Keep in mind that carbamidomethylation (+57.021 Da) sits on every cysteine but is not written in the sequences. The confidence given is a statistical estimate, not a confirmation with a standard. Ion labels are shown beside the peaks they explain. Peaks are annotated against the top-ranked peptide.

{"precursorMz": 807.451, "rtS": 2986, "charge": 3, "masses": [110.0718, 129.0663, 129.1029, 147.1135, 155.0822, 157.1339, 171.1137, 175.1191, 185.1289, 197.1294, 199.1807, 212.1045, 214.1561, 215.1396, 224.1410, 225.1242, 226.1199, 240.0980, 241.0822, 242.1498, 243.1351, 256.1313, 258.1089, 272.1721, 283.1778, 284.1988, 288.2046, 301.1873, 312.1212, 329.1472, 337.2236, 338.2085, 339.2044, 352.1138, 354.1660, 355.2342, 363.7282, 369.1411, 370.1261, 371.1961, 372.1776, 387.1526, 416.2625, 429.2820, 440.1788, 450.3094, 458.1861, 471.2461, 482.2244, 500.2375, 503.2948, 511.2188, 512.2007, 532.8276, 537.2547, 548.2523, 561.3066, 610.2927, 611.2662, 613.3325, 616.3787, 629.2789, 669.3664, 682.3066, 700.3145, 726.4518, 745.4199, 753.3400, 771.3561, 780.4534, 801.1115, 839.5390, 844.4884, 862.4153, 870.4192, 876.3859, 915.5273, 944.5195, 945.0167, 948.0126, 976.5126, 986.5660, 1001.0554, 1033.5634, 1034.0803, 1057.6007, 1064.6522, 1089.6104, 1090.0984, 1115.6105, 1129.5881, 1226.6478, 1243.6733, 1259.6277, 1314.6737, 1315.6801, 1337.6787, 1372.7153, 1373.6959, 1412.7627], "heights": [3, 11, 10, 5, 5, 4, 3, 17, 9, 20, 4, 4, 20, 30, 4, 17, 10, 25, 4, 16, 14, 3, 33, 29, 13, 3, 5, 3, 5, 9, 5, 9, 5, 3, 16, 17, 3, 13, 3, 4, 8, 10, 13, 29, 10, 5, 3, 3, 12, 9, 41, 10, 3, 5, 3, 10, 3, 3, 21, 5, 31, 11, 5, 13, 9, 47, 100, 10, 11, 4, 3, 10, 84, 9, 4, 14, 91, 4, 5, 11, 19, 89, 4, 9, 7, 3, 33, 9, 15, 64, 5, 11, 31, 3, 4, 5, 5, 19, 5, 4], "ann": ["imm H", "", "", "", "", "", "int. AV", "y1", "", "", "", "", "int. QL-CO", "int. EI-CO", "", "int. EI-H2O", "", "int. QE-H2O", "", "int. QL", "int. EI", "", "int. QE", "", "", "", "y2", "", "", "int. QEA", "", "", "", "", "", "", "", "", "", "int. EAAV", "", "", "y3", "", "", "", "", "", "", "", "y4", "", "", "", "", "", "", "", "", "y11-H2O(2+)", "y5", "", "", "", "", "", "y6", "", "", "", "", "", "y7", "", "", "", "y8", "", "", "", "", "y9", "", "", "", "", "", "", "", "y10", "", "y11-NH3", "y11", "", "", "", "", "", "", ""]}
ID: RHRTQKEIKQEAAVELSQLR, probability 90%
Modified residues: none
Theoretical neutral mass: 2419.3408 Da
Intensity explained: 52%
From protein: Putative cytochrome b-c1 complex subunit Rieske-like protein 1 (UQCRFS1P1, P0C7P4)
Protein's organism: Homo sapiens
Order not shown by the fragments: R1-K9

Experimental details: The sample derives from Homo sapiens. How were the ions fragmented? By HCD.